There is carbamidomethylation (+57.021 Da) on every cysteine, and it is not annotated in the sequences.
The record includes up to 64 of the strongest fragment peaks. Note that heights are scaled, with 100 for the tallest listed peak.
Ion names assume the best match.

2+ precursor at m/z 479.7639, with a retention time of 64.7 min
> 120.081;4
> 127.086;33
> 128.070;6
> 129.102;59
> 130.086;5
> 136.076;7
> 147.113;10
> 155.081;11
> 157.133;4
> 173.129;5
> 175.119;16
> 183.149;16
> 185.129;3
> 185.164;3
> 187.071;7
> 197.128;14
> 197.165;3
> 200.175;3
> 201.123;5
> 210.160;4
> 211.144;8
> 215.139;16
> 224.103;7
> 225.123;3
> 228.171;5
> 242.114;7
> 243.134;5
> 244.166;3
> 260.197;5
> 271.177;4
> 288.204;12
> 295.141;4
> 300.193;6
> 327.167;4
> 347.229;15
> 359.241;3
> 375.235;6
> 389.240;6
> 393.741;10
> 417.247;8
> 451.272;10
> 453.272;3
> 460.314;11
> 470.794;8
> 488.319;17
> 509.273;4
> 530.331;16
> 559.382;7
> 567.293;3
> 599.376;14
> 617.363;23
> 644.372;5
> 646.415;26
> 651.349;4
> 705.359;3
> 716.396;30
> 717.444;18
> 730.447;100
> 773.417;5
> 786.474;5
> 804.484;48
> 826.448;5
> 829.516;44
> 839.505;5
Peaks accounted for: 175.119: y1 | 288.204: y2 | 417.247: y3 | 530.331: y4 | 716.396: y6 | 243.134: b2 | 271.177: y2-NH3 | 225.123: b2-H2O | 215.139: a2
Putative IDs:
1) EIGEIEIR	very likely, 90%
Monoisotopic mass: 957.5131 Da
Error: +0.1 ppm
Cleavages seen: 5 of 7
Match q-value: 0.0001
Taxon: Mycobacterium tuberculosis
Probable co-eluting peptide: GPSASVLSLK (2+, m/z 479.78): 147.113: y1 | 155.081: b2 | 242.114: b3 | 260.197: y2 | 347.229: y3 | 460.314: y4 | 559.382: y5 | 646.415: y6 | 804.484: y8

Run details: The sample analysed here came from Mycobacterium tuberculosis H37Rv. The peptides result from digestion with trypsin. Instrument of acquisition: Orbitrap Eclipse.